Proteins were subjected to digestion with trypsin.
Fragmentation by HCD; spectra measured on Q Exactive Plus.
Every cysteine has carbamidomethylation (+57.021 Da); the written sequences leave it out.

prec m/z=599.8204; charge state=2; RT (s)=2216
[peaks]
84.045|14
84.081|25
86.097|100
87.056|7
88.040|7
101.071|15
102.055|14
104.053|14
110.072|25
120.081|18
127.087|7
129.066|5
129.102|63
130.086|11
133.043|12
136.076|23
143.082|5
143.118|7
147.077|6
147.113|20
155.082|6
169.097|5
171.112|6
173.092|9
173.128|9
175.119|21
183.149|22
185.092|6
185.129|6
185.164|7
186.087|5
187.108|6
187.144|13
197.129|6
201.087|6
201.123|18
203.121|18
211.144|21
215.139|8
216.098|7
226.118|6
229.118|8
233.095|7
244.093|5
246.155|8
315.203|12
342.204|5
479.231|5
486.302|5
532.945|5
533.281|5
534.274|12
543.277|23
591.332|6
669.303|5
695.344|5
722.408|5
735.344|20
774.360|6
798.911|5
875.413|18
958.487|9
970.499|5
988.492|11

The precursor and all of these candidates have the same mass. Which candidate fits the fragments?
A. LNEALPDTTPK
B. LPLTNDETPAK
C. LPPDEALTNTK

Answer: B
Matched b and y ions stand at 2 for A, 7 for B and 4 for C.

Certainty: confident
Matched peaks: [(147.11, "y1"), (315.20, "y3"), (774.36, "y7"), (875.41, "y8"), (988.49, "y9"), (543.28, "y10 2+"), (211.14, "b2"), (129.10, "y1-H2O"), (130.09, "y1-NH3"), (201.12, "y2-NH3"), (534.27, "y10-H2O 2+"), (183.15, "a2"), (84.05, "immonium E-H2O"), (84.08, "immonium K-NH3"), (86.10, "immonium L/I"), (87.06, "immonium N"), (88.04, "immonium D"), (102.06, "immonium E")]